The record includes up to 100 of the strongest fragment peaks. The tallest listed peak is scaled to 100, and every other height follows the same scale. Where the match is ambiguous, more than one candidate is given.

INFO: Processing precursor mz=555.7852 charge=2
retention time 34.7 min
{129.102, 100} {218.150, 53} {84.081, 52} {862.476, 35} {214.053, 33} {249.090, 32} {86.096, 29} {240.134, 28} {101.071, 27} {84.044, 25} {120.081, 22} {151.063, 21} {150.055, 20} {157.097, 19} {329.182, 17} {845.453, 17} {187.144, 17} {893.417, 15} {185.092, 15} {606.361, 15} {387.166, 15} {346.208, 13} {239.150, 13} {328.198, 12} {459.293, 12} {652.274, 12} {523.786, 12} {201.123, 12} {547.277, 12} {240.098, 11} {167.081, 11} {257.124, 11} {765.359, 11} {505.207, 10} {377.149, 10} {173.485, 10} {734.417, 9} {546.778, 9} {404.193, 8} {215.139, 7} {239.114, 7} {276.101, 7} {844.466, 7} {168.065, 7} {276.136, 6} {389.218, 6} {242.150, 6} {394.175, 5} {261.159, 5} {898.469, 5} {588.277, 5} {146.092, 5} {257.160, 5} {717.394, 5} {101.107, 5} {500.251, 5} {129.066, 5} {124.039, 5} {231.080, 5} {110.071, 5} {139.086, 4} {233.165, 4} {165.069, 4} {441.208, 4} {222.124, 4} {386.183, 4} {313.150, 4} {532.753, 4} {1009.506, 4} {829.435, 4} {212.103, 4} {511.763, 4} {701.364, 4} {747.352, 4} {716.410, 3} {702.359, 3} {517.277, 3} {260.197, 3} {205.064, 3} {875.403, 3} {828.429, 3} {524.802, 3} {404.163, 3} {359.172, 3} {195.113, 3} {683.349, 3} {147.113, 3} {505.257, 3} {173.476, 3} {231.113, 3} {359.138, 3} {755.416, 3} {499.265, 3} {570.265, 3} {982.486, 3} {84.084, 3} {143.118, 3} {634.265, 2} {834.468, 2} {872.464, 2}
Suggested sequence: TM[+15.9949]QQFLQKA (0.99)
Modified residues: oxidation on M2
Calculated monoisotopic mass: 1109.5539 Da
Precursor mass error: +1.7 ppm
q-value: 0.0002
Neutral mass: 1109.556 Da
Assignments:
| m/z | ion |
|---|---|
| 84.044 | immonium Q-NH3 |
| 84.081 | immonium K-NH3 |
| 86.096 | immonium L/I |
| 101.071 | immonium Q |
| 101.107 | immonium K |
| 120.081 | immonium F |
| 185.092 | b2-CH4SO |
| 201.123 | y2-NH3 |
| 218.150 | y2 |
| 231.080 | b2-H2O |
| 249.090 | b2 |
| 313.150 | b3-CH4SO |
| 328.198 | y3-H2O |
| 329.182 | y3-NH3 |
| 346.208 | y3 |
| 359.138 | b3-H2O |
| 377.149 | b3 |
| 389.218 | QFL internal |
| 404.163 | M[+15.9949]QQ internal |
| 404.193 | QQF internal |
| 441.208 | b4-CH4SO |
| 459.293 | y4 |
| 505.207 | b4 |
| 505.257 | y8++ |
| 517.277 | QQFL internal |
| 523.786 | p-CH4SO++ |
| 546.778 | p-H2O++ |
| 547.277 | p-H2O++ iso1 |
| 588.277 | b5-CH4SO |
| 606.361 | y5 |
| 634.265 | b5-H2O |
| 652.274 | b5 |
| 701.364 | b6-CH4SO |
| 717.394 | y6-NH3 |
| 734.417 | y6 |
| 747.352 | b6-H2O |
| 765.359 | b6 |
| 845.453 | y7-NH3 |
| 862.476 | y7 |
| 875.403 | b7-H2O |
| 893.417 | b7 |
| 1009.506 | y8 |

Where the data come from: Sample source (organism): Homo sapiens. The sample: run type: fraction series; strain: SK-N-MC expressing HLA-A*02:01; material: cells; health: Ewing sarcoma; treatment: interferon gamma; dose: 100 IU/mL; time: 24 h; extract: HLA class I peptides (bb7.2 immunoprecipitation); fraction: 9. Measurement was carried out with no protease digestion. Instrument used: Orbitrap Fusion. Fragmentation used: HCD.